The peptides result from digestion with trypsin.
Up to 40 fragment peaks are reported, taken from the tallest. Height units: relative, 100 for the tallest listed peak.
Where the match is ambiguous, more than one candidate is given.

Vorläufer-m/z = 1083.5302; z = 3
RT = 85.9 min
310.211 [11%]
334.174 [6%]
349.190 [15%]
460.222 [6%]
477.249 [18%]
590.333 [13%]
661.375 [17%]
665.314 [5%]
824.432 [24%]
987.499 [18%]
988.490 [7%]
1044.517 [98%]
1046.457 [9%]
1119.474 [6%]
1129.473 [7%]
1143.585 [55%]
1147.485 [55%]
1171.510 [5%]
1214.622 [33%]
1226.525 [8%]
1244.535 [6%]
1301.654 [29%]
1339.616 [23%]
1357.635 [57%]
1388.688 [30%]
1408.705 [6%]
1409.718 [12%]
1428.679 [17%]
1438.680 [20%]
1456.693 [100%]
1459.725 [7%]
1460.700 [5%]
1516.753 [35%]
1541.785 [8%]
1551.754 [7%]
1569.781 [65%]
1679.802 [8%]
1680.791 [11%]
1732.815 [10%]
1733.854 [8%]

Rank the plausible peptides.
1. SVSDEERENTPLVIYGASSAVGYYALQMAK - 0.99

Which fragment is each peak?
1456.693,b13
1044.517,y9
1569.781,b14
1357.635,b12
1143.585,y10
1147.485,b10
1516.753,y15
1214.622,y11
1388.688,y13
1301.654,y12
824.432,y7
1339.616,b12-H2O
1438.680,b13-H2O
987.499,y8
477.249,y4
661.375,y6
349.190,y3
590.333,y5
310.211,internal PLV
1680.791,y16 iso1
1226.525,b11-H2O
1679.802,y16
1541.785,a14
1551.754,b29++
1459.725,y14
1129.473,b10-H2O
460.222,y4-NH3
1244.535,b11
334.174,internal IYG

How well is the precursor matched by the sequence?
Error in ppm: -0.6 (calculated m/z 1083.5308).

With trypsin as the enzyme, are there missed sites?
Missed cleavages: 1; C-terminal to R7.